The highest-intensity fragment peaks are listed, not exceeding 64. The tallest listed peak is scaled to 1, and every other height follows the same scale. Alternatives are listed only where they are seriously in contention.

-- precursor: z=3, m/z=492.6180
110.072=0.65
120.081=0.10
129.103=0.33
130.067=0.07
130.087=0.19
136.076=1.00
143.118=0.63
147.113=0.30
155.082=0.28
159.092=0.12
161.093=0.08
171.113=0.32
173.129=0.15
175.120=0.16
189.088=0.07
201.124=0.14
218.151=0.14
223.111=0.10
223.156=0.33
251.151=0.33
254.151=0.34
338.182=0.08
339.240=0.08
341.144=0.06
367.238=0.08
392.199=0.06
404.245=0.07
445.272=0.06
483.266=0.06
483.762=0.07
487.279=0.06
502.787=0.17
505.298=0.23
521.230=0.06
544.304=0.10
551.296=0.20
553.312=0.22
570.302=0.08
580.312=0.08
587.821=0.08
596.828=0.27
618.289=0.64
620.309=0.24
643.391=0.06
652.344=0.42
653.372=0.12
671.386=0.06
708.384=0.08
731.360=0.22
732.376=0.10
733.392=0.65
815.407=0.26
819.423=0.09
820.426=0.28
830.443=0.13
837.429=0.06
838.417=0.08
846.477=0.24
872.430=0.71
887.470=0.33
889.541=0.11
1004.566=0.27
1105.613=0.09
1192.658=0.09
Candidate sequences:
#1 AVISTN[Deamidated]GTLITKEK (high)
Modifications: deamidation on N6
Formula: C64H114N16O23
Calculated monoisotopic mass: 1474.8243 Da
Error: +5.3 ppm
Bond coverage: 7 of 13
Protein: Pre-heme d1 synthase (DVU_0857, Q72DS2)
Observed mass: 1474.832 Da
Order not fixed by the main ion series: A1-V2, G7-I10, T11-E13
Assignments: 147.11 = y1 | 505.30 = y4 | 889.54 = y8 | 445.27 = y8++ | 1004.57 = y9 | 502.79 = y9++ | 1105.61 = y10 | 553.31 = y10++ | 1192.66 = y11 | 596.83 = y11++ | 653.37 = y12++ | 171.11 = b2 | 129.10 = y1-H2O | 130.09 = y1-NH3 | 130.07 = y2-NH3++ | 544.30 = y10-H2O++ | 587.82 = y11-H2O++ | 143.12 = a2

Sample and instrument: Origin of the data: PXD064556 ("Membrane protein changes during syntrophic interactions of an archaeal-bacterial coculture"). Species listed for the study: Nitratidesulfovibrio vulgaris str. Hildenborough and Methanococcus maripaludis S2. Sample conditions: material: whole cells; medium: CCMA medium, anaerobic, 37 °C; time: stationary phase. enzyme=trypsin. Which instrument and fragmentation? Orbitrap Exploris 480 and HCD.